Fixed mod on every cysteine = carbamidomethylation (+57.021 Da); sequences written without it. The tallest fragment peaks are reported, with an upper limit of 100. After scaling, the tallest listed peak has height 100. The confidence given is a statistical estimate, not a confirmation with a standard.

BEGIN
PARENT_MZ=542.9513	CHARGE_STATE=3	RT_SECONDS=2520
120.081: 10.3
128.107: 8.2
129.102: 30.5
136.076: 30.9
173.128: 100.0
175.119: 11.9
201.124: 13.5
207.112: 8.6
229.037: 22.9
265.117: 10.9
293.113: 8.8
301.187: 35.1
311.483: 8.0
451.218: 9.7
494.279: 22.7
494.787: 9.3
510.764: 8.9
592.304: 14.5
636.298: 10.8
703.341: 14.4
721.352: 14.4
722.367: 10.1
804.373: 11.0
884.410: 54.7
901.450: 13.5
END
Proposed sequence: KNLDLAAPTAEEAQR
Posterior probability: 0.90
Precursor error: -3.2 ppm
Bonds covered: 4 of 14
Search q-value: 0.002
Protein match: 1-phosphatidylinositol 4,5-bisphosphate phosphodiesterase delta-3 (PLCD3, Q8N3E9)
Position in protein: 148-162
Interpreted peaks: 175.119 -> y1 | 451.218 -> y8(2+) | 703.341 -> y6 | 804.373 -> y7 | 884.410 -> y8-NH3 | 901.450 -> y8

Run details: The biological material was derived from Homo sapiens. Conditions of this sample: material: frontal cortex; clinical group: Alzheimer's disease. The digest was prepared with trypsin. Acquisition details: instrument Orbitrap Eclipse, fragmentation HCD.